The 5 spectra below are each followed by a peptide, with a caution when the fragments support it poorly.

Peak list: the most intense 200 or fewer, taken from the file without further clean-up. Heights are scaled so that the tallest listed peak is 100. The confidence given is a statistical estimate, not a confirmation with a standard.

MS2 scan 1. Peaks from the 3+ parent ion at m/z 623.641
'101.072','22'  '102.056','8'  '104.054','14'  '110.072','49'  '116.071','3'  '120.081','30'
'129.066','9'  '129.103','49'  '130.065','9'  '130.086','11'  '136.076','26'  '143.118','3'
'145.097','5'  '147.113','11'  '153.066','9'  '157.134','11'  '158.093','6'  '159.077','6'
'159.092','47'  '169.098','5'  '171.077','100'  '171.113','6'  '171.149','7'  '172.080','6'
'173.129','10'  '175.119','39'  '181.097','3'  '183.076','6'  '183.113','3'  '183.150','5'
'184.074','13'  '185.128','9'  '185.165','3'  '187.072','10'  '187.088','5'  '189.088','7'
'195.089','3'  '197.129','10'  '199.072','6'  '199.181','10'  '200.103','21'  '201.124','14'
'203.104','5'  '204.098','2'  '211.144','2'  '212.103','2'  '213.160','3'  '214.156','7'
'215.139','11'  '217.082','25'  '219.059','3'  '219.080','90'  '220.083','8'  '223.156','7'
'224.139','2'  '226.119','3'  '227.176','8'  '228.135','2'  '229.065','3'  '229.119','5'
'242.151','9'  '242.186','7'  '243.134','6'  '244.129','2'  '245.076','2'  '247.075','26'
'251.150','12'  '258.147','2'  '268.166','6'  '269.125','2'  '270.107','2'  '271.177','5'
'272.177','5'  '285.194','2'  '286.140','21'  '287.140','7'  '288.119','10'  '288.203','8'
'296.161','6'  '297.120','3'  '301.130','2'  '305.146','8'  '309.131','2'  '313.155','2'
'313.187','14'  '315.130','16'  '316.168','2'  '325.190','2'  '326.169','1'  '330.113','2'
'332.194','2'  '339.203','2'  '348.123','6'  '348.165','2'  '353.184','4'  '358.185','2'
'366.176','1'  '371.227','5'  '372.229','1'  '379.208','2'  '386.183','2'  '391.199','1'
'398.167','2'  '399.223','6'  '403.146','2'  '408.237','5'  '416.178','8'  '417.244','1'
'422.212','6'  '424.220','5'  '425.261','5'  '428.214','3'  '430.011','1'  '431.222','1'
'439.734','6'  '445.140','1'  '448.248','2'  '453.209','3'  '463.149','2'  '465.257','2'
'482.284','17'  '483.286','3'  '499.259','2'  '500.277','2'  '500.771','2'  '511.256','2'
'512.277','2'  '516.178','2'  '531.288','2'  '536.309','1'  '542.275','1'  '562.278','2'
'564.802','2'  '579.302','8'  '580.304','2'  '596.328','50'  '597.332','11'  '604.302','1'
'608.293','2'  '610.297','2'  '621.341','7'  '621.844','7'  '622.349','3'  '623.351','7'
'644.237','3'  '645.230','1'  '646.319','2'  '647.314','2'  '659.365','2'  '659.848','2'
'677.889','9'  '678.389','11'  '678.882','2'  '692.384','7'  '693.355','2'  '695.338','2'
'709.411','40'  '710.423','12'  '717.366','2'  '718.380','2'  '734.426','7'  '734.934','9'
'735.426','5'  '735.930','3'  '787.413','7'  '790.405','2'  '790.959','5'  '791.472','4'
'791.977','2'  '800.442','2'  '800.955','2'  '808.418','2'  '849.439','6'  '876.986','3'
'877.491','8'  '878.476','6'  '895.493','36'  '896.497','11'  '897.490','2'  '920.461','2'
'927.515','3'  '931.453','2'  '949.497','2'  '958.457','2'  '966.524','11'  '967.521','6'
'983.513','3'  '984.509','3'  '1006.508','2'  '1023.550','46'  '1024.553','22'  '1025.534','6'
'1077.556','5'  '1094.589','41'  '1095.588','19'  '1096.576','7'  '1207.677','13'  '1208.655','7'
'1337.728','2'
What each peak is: 175.12 is y1 +R, 288.20 is y2 +I, 425.26 is y3 +H, 482.28 is y4 +G, 596.33 is y5 +N, 709.41 is y6 +L, 895.49 is y7 +W, 448.25 is y7(2+), 966.52 is y8 +A, 1023.55 is y9 +G, 512.28 is y9(2+), 1094.59 is y10 +A, 1207.68 is y11 +L, 247.08 is b2 +DM, 348.12 is b3 +T, 463.15 is b4 +D, 158.09 is y1-NH3, 271.18 is y2-NH3, 408.24 is y3-NH3, 465.26 is y4-NH3, 579.30 is y5-NH3, 692.38 is y6-NH3, 439.73 is y7-NH3(2+), 949.50 is y8-NH3, 1077.56 is y10-NH3, 229.07 is b2-H2O, 330.11 is b3-H2O, 445.14 is b4-H2O, 516.18 is b5-H2O, 644.24 is b6-H2O, 219.08 is a2, 129.07 is AG internal, 157.13 is LA-CO internal, 159.08 is DA-CO internal, 185.13 is LA internal, 187.07 is DA internal, 189.09 is TD-CO internal, 195.09 is GH internal, 199.07 is TD-H2O internal, 200.10 is AQ internal, 214.16 is QL-CO internal, 217.08 is TD internal, 223.16 is HI-CO internal, 228.14 is LN internal, 242.15 is QL internal, 251.15 is HI internal, 270.11 is TDA-H2O internal, 288.12 is TDA internal, 309.13 is NGH internal, 313.19 is AQL internal, 315.13 is DAQ internal, 386.18 is AGAW internal, 416.18 is TDAQ internal, 422.21 is LNGH internal, 428.21 is DAQL internal, 101.07 is immonium Q, 104.05 is immonium M, 110.07 is immonium H, 159.09 is immonium W, 220.08 is a2 iso1, 483.29 is y4 iso1, 580.30 is y5-NH3 iso1, 597.33 is y5 iso1, 896.50 is y7 iso1, 967.52 is y8 iso1, 1024.55 is y9 iso1, 1095.59 is y10 iso1
Ranking:
- DMTDAQLAGAWLNGHIR [99%]
Intensity explained: 55% | Bond coverage: 14 of 16 | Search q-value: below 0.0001

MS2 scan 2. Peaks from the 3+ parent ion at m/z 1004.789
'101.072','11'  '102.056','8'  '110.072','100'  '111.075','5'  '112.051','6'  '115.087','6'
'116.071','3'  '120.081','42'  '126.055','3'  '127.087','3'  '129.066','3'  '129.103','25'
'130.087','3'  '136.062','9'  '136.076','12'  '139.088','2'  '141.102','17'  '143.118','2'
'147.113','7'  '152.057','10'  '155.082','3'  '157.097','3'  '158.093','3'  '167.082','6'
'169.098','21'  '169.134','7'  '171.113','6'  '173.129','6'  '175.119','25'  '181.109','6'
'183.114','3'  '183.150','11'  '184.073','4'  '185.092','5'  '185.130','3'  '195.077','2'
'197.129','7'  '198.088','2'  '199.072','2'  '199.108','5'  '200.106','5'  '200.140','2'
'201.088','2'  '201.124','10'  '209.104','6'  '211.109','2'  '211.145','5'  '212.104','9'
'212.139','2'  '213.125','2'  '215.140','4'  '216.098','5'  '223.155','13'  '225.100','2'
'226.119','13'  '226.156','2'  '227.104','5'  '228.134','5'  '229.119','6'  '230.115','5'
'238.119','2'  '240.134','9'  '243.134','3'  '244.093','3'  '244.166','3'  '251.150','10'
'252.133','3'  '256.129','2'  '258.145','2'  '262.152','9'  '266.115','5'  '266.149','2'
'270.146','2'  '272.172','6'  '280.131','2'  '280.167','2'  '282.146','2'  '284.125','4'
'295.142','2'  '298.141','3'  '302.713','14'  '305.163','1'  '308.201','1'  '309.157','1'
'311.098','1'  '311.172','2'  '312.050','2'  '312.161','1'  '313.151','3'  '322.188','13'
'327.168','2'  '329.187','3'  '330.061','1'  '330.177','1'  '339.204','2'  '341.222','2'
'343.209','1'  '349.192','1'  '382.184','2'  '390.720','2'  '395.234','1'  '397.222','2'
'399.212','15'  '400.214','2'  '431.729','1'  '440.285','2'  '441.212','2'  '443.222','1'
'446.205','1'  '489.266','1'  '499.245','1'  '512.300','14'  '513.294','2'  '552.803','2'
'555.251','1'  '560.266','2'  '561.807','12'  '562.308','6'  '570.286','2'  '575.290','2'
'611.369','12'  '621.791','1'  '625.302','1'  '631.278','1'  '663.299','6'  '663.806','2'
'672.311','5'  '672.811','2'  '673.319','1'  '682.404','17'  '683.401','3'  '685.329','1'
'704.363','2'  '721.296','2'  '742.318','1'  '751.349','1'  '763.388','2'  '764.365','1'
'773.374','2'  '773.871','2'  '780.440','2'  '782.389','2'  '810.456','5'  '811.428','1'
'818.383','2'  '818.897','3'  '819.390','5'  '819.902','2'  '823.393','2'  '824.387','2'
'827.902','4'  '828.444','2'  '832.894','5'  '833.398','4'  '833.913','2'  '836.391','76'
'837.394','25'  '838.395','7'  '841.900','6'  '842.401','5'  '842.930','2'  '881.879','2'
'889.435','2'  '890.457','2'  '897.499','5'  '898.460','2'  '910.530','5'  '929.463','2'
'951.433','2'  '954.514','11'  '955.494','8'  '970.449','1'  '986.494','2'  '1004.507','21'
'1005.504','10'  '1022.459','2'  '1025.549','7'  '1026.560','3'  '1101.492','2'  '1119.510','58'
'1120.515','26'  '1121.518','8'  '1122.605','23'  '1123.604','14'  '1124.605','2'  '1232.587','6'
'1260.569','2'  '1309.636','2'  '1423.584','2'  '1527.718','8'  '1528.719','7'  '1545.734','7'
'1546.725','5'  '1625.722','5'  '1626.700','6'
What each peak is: 175.12 is y1 +R, 322.19 is y2 +F, 226.12 is y3(2+) +E, 313.15 is y5(2+) +SS, 836.39 is y7 +PN, 1022.46 is y9 +AD, 1119.51 is y10 +P, 1232.59 is y11 +I, 685.33 is y12(2+) +H, 227.10 is b2 +EP, 298.14 is b3 +A, 158.09 is y1-NH3, 305.16 is y2-NH3, 818.38 is y7-H2O, 1101.49 is y10-H2O, 280.13 is b3-H2O, 1260.57 is b11-H3PO4, 721.30 is b12-H2O(2+), 1545.73 is b14-H3PO4, 1626.70 is b14-NH3, 773.37 is b14-H3PO4(2+), 841.90 is b15-H3PO4(2+), 881.88 is b15-H2O(2+), 102.06 is a1, 199.11 is a2, 270.15 is a3, 141.10 is PA-CO internal, 169.10 is PA internal, 181.11 is AH-CO internal, 183.15 is IP-CO internal, 185.13 is LA internal, 197.13 is TL-H2O internal, 198.09 is QS-H2O internal, 209.10 is AH internal, 211.15 is IP internal, 212.10 is PN internal, 215.14 is TL internal, 216.10 is QS internal, 223.16 is HI-CO internal, 251.15 is HI internal, 266.15 is PAP internal, 284.13 is PAD internal, 101.07 is immonium Q, 110.07 is immonium H, 120.08 is immonium F, 136.08 is immonium Y, 111.08 is immonium H iso1, 773.87 is b14-H3PO4(2+) iso1, 837.39 is y7 iso1, 838.40 is y7 iso2, 842.40 is b15-H3PO4(2+) iso1, 1120.52 is y10 iso1, 1121.52 is y10 iso2, 1546.73 is b14-H3PO4 iso1
Ranking:
- EPAPS(+79.97)YRQSFDTLAHIPADPNSSEFR [60%]
- EPAPSYRQS(+79.97)FDTLAHIPADPNSSEFR [20%]
- EPAPSYRQSFDT(+79.97)LAHIPADPNSSEFR [10%]
Same sequence; the site is what is uncertain.

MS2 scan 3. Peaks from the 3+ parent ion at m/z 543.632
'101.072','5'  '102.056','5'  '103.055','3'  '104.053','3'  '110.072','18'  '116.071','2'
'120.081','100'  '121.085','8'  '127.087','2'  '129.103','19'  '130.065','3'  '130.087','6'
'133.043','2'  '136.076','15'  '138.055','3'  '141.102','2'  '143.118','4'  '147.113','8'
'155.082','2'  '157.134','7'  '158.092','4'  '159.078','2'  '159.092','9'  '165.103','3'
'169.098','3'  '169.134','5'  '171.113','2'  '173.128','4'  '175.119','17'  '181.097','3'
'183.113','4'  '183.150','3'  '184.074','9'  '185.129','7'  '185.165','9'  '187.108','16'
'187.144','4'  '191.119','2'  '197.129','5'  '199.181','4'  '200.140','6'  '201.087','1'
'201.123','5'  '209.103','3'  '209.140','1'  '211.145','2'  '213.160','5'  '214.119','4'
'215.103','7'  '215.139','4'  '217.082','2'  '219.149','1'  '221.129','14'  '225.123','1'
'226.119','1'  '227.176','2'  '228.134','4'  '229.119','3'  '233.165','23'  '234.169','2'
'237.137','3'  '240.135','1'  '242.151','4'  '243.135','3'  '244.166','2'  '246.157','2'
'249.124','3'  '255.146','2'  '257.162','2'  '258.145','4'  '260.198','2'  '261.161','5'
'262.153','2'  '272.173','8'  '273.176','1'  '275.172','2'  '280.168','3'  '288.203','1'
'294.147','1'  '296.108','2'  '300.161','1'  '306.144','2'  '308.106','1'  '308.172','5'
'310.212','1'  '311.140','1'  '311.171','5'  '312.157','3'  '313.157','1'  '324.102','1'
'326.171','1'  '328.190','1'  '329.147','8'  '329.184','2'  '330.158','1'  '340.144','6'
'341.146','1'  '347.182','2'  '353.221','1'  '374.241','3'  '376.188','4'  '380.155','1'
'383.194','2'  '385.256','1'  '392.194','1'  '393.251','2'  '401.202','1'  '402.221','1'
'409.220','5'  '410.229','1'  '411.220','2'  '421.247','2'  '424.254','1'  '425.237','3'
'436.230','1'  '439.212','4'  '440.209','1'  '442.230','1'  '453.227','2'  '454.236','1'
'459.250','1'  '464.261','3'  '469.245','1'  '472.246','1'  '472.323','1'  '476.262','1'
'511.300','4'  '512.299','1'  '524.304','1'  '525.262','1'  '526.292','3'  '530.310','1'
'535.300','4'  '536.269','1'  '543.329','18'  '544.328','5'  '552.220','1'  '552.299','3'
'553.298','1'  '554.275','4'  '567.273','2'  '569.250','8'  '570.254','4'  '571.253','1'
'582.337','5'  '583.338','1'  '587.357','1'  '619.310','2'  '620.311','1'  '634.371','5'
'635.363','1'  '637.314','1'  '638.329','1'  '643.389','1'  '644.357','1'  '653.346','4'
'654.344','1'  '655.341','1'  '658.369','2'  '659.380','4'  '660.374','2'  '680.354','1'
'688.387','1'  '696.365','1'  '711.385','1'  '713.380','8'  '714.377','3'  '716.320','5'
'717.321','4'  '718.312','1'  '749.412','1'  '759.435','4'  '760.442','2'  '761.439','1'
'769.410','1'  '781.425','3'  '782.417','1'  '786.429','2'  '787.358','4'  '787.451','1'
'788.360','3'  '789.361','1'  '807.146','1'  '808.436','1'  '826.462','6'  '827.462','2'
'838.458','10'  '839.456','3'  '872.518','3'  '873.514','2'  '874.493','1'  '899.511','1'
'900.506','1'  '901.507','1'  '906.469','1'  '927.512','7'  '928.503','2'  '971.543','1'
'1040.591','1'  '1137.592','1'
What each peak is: 147.11 is y1 +K, 275.17 is y2 +Q, 374.24 is y3 +V, 511.30 is y4 +H, 582.34 is y5 +A, 713.38 is y6 +M, 826.46 is y7 +I, 927.51 is y8 +T, 464.26 is y8(2+), 1040.59 is y9 +L, 261.16 is b2 +FL, 376.19 is b3 +D, 129.10 is y1-H2O, 130.09 is y1-NH3, 257.16 is y2-H2O, 258.15 is y2-NH3, 233.17 is a2, 308.17 is AHV internal, 311.17 is NLT-H2O internal, 328.19 is LDV internal, 329.15 is DVN internal, 329.18 is NLT internal, 340.14 is MAH internal, 436.23 is AHVQ internal, 439.21 is MAHV internal, 442.23 is LDVN internal, 453.23 is IMAH internal, 101.07 is immonium Q, 104.05 is immonium M, 110.07 is immonium H, 120.08 is immonium F, 121.09 is immonium F iso1, 234.17 is a2 iso1, 341.15 is MAH internal iso1, 512.30 is y4 iso1, 583.34 is y5 iso1, 714.38 is y6 iso1, 827.46 is y7 iso1
Ranking:
- FLDVNLTIMAHVQK [99%]
Intensity explained: 38% | Bond coverage: 11 of 13 | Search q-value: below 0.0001

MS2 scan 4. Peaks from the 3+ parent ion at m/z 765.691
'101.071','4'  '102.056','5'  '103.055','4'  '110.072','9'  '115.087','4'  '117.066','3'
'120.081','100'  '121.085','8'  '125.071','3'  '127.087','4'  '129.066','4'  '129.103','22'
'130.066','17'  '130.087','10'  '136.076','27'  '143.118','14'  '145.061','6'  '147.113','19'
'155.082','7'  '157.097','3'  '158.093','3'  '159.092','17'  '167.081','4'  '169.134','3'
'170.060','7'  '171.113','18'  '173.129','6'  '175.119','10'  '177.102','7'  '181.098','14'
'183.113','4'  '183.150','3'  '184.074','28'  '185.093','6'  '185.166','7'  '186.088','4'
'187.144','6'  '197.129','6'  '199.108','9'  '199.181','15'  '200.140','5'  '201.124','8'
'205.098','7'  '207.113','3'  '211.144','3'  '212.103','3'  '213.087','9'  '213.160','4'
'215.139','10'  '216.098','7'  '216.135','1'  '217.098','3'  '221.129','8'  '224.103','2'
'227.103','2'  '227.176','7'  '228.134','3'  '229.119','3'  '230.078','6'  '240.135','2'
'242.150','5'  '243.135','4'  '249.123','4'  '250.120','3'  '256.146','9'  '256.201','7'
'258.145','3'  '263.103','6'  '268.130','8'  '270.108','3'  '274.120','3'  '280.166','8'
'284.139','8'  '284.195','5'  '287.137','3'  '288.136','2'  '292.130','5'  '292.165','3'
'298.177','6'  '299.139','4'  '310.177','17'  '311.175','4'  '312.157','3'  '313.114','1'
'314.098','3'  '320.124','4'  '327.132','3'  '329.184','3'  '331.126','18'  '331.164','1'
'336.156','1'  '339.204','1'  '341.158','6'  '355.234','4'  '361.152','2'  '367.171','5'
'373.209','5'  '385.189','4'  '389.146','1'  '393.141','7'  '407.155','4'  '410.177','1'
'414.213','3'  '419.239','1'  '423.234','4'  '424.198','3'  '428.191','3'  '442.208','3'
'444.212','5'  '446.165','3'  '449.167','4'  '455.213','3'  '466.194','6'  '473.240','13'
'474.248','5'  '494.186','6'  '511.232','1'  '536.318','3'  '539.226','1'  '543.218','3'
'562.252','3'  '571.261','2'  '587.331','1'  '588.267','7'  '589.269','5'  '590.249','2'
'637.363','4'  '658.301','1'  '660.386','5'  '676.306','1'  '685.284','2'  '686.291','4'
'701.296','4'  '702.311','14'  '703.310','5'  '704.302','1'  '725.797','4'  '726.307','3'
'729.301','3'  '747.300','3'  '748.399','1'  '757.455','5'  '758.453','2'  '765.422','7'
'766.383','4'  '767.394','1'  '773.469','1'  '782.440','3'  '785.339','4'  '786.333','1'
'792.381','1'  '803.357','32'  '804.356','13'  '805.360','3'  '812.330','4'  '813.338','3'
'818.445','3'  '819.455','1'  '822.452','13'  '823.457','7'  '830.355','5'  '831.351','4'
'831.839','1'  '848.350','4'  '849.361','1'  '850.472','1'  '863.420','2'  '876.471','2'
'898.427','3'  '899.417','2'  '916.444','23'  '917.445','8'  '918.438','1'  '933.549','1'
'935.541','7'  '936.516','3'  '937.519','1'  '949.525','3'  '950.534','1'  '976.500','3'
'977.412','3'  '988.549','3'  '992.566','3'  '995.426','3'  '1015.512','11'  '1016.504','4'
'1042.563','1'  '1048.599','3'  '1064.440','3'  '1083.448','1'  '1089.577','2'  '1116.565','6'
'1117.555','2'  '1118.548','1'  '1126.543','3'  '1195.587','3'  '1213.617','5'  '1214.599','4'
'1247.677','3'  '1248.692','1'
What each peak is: 147.11 is y1 +K, 310.18 is y2 +Y, 473.24 is y3 +Y, 588.27 is y4 +D, 702.31 is y5 +N, 803.36 is y6 +T, 916.44 is y7 +L, 1015.51 is y8 +V, 1116.57 is y9 +T, 1213.62 is y10 +P, 145.06 is b2 +SG, 292.13 is b3 +F, 407.16 is b4 +D, 995.43 is b9, 129.10 is y1-H2O, 130.09 is y1-NH3, 292.17 is y2-H2O, 685.28 is y5-NH3, 898.43 is y7-H2O, 899.42 is y7-NH3, 274.12 is b3-H2O, 389.15 is b4-H2O, 446.17 is b5-H2O, 543.22 is b6-H2O, 729.30 is b7-H2O, 830.36 is b8-H2O, 977.41 is b9-H2O, 1064.44 is b10-H2O, 117.07 is a2, 270.11 is DGP internal, 280.17 is PTV-H2O internal, 298.18 is PTV internal, 313.11 is TND-H2O internal, 320.12 is GFD internal, 329.18 is LTN internal, 331.13 is TND internal, 336.16 is TFS internal, 385.19 is PWT internal, 393.14 is NDY internal, 442.21 is GPWT internal, 444.21 is LTND internal, 494.19 is TNDY internal, 120.08 is immonium F, 136.08 is immonium Y, 159.09 is immonium W, 121.09 is immonium F iso1, 474.25 is y3 iso1, 589.27 is y4 iso1, 703.31 is y5 iso1, 804.36 is y6 iso1, 805.36 is y6 iso2, 831.35 is b8-H2O iso1, 917.45 is y7 iso1
Ranking:
- SGFDGPWTFSPTVLTNDYYK [99%]
Intensity explained: 44% | Bond coverage: 14 of 19 | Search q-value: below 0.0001

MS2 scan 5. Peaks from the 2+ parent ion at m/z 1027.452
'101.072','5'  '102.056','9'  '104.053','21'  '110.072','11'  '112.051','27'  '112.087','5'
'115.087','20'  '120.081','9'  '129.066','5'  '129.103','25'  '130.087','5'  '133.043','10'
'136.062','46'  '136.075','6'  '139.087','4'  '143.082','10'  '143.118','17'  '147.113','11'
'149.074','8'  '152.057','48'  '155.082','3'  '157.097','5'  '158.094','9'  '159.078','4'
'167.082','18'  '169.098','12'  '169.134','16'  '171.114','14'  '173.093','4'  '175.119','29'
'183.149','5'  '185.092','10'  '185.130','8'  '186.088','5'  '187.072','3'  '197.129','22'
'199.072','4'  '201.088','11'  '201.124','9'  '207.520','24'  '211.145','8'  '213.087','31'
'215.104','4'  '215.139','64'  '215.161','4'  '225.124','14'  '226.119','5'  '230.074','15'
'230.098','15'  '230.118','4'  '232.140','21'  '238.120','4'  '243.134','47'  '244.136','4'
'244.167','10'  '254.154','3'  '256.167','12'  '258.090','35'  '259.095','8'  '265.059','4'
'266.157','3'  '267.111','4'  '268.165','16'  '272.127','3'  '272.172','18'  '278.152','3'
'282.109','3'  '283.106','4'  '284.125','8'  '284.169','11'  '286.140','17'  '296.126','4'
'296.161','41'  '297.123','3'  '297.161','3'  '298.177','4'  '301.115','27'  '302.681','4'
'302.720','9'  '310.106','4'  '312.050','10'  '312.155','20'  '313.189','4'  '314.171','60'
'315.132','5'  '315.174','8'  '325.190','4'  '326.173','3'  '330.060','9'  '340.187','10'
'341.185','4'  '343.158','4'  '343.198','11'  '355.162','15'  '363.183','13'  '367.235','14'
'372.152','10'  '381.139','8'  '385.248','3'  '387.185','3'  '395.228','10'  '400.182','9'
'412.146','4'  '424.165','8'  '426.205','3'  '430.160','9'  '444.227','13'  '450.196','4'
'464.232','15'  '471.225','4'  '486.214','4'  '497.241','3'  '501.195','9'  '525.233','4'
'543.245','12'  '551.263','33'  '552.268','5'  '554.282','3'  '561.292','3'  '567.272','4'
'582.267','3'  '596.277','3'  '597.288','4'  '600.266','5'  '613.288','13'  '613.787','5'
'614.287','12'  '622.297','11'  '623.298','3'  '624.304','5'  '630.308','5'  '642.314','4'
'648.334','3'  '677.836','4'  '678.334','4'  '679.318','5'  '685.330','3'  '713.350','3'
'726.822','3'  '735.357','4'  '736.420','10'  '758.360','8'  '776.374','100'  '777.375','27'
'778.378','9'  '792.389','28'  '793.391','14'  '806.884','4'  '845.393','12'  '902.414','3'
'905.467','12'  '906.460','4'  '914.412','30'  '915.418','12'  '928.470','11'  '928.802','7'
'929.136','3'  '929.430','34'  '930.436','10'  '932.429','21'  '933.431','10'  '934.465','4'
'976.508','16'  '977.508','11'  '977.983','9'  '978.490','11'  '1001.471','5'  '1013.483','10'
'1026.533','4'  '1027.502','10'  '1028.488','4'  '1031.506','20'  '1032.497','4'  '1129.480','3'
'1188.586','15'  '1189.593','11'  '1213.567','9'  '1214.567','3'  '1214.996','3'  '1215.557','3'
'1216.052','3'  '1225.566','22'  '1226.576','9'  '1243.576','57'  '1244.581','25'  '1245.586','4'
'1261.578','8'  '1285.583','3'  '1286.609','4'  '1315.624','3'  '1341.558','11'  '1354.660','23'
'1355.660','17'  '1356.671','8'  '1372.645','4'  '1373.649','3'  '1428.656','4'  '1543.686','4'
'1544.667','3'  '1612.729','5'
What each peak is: 175.12 is y1 +R, 232.14 is y2 +G, 363.18 is y3 +M, 464.23 is y4 +T, 551.26 is y5 +S, 622.30 is y6 +A, 679.32 is y7 +G, 776.37 is y8 +P, 1129.48 is y11 +VSS(+79.97), 1341.56 is y13 +PD, 243.13 is b2 +EI, 314.17 is b3 +A, 642.31 is b7, 713.35 is b8 +A, 158.09 is y1-NH3, 758.36 is y8-H2O, 845.39 is y9-H3PO4, 932.43 is y10-H3PO4, 1031.51 is y11-H3PO4, 1243.58 is y13-H3PO4, 1428.66 is y16-H3PO4, 1543.69 is y17-H3PO4, 225.12 is b2-H2O, 296.16 is b3-H2O, 395.23 is b4-H2O, 567.27 is b6-H2O, 624.30 is b7-H2O, 792.39 is b9-H2O, 102.06 is a1, 215.14 is a2, 186.09 is GGA internal, 226.12 is GAP internal, 272.13 is VDG internal, 284.13 is APD internal, 286.14 is AVD internal, 301.12 is DGGA internal, 312.16 is PDV internal, 104.05 is immonium M, 112.09 is immonium R-NH3, 244.14 is b2 iso1, 297.16 is b3-H2O iso1, 315.17 is b3 iso1, 552.27 is y5 iso1, 623.30 is y6 iso1, 777.38 is y8 iso1, 778.38 is y8 iso2, 793.39 is b9-H2O iso1, 933.43 is y10-H3PO4 iso1, 1244.58 is y13-H3PO4 iso1, 1245.59 is y13-H3PO4 iso2
Ranking:
- EIAVDGGAPDVSS(+79.97)PGASTMGR [95%]
Intensity explained: 40% | Bond coverage: 13 of 20

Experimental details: Species sampled: Neurospora crassa. Proteins were subjected to digestion with trypsin. Instrument used: Q Exactive.